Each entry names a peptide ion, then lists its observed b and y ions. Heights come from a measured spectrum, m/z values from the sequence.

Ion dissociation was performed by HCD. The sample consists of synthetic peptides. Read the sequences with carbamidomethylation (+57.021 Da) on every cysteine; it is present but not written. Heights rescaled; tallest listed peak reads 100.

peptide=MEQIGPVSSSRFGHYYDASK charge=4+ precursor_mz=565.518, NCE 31
147.113 11 y1
234.145 10 y2
261.090 29 b2
305.182 19 y3
373.671 1 y6++
389.149 29 b3
420.209 8 y4
442.201 1 y7++
502.232 10 y13+++
502.233 10 b4
535.255 4 y14+++
559.254 5 b5
559.600 1 b15+++
567.606 35 y15+++
583.272 12 y5
586.613 38 y16+++
622.296 1 y10++
624.308 5 y17+++
656.307 1 b6
665.812 7 y11++
709.328 19 y12++
746.336 11 y6
752.844 100 y13++
802.379 28 y14++
838.896 3 b15++
850.905 22 y15++
879.416 59 y16++
935.958 10 y17++

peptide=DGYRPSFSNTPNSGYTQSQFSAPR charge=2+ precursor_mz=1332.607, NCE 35
175.119 10 y1
272.172 24 y2
336.119 2 b3
343.209 10 y3
430.241 9 y4
492.220 30 b4
577.309 6 y5
676.305 2 b6
705.368 5 y6
792.400 6 y7
823.373 4 b7
910.405 3 b8
920.458 5 y8
1021.506 6 y9
1024.448 5 b9
1087.001 7 y20++
1125.496 7 b10
1241.591 5 y11
1275.094 100 y23++
1328.623 3 y12
1539.719 5 y14

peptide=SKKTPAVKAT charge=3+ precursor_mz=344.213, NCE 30
120.066 90 y1
191.103 16 y2
216.134 66 b2
223.142 24 b4++
271.668 14 b5++
293.682 100 y6++
307.187 9 b6++
319.198 92 y3
344.229 48 b3
356.721 4 b7++
408.253 6 y8++
418.266 62 y4
420.769 9 b8++
445.277 46 b4
456.287 7 b9++
472.300 9 y9++
489.303 48 y5
542.330 3 b5
586.356 40 y6
613.367 7 b6
687.404 6 y7
712.435 11 b7

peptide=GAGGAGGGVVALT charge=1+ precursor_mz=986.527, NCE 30
186.087 4 b3
233.150 9 y2
243.109 17 b4
314.146 26 b5
403.255 3 y4
485.210 37 b8
584.279 100 b9
673.388 3 y8
683.347 81 b10
754.384 76 b11
867.468 31 b12

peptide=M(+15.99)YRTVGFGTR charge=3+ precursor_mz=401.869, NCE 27
167.098 1 y3++
175.119 13 y1
234.107 1 b3++
240.632 10 y4++
269.143 1 y5++
276.167 7 y2
284.631 4 b4++
311.106 1 b2
333.188 77 y3
362.676 1 b6++
447.251 16 y8++
467.207 3 b3
480.257 28 y4
528.783 29 y9++
537.278 100 y5
568.255 16 b4
636.346 5 y6
667.323 6 b5
724.345 17 b6
737.394 3 y7

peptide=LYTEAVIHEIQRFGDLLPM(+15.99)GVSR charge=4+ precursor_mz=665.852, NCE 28
175.119 1 y1
262.151 1 y2
277.155 21 b2
331.668 97 y6++
378.202 3 b3
388.210 1 y7++
418.241 10 y4
455.243 1 y12+++
565.276 7 y5
591.637 3 b15+++
624.325 3 y16+++
649.343 1 b11++
662.329 54 y6
667.026 2 b17+++
695.042 3 y18+++
718.721 8 y19+++
746.390 1 y13++
761.735 11 y20+++
775.413 3 y7
790.435 3 b7
795.418 100 y21+++
802.932 4 y14++
829.438 2 b14++
849.772 26 y22+++
867.454 4 y15++
886.952 19 b15++
935.983 9 y16++
943.494 46 b16++
992.525 7 y17++
1000.036 26 b17++
1077.578 2 y19++

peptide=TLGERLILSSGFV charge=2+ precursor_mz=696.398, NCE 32
118.086 9 y1
215.139 16 b2
265.155 38 y2
272.160 2 b3
322.176 5 y3
392.240 2 b7++
401.203 1 b4
409.208 4 y4
448.782 5 b8++
492.298 2 b9++
496.240 5 y5
557.304 5 b5
564.325 2 b11++
609.324 4 y6
670.388 9 b6
783.472 33 b7
896.556 37 b8
983.588 18 b9
991.594 2 y9
1070.620 15 b10
1120.636 1 y10
1127.642 100 b11
1177.658 18 y11
1274.710 12 b12

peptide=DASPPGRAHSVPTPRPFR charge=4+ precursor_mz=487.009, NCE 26
175.119 2 y1
187.071 15 b2
274.103 7 b3
419.240 17 y3
435.751 2 y7++
485.285 1 y8++
493.276 2 y13+++
525.627 49 y14+++
528.801 2 y9++
557.978 100 y15+++
586.989 58 y16+++
610.668 2 y17+++

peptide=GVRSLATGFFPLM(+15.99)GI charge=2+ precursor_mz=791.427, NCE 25
132.102 1 y1
157.097 1 b2
189.123 1 y2
313.198 3 b3
336.159 30 y3
400.230 1 b4
445.248 2 b9++
449.243 2 y4
513.314 4 b5
518.782 4 b10++
546.296 100 y5
567.309 10 b11++
584.352 9 b6
623.851 11 b12++
685.399 7 b7
693.364 18 y6
697.368 10 b13++
713.382 1 y13++
725.879 4 b14++
742.421 3 b8
840.432 1 y7
889.489 20 b9
897.454 2 y8
998.502 3 y9
1036.557 86 b10
1069.539 1 y10
1133.610 1 b11
1246.694 14 b12
1269.655 1 y12
1393.730 1 b13
1450.751 1 b14

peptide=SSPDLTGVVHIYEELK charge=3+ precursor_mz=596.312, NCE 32
147.113 64 y1
175.071 73 b2
260.197 99 y2
389.239 17 y3
466.248 54 y7++
515.782 17 y8++
518.282 13 y4
565.316 12 y9++
593.827 50 y10++
601.283 13 b6
644.351 94 y11++
681.345 68 y5
700.893 84 y12++
757.373 3 b8
758.406 100 y13++
794.429 54 y6
806.933 60 y14++
850.449 2 y15++
931.488 60 y7
1030.557 39 y8
1129.625 6 y9
1186.647 26 y10
1287.694 16 y11
1400.778 3 y12
1515.805 3 y13

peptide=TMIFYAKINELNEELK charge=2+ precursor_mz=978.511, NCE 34
147.113 27 y1
233.095 100 b2
260.197 17 y2
346.180 54 b3
389.239 12 y3
493.248 14 b4
518.282 13 y4
632.325 14 y5
732.391 8 y12++
745.409 11 y6
968.527 11 b8
988.495 35 y8
1101.579 40 y9
1229.674 24 y10
1300.711 19 y11
1463.774 21 y12
1610.842 10 y13

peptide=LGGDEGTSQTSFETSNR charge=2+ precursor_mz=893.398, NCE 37
171.113 27 b2
175.119 35 y1
228.134 18 b3
289.162 15 y2
343.161 38 b4
376.194 38 y3
472.204 6 b5
477.242 89 y4
529.225 3 b6
606.284 46 y5
630.273 3 b7
717.305 2 b8
753.353 49 y6
840.385 90 y7
845.364 2 b9
941.432 100 y8
1069.491 43 y9
1156.523 91 y10
1180.512 1 b12
1257.571 30 y11
1314.592 57 y12
1443.635 12 y13
1558.662 2 y14
1615.683 2 y15
1672.704 4 y16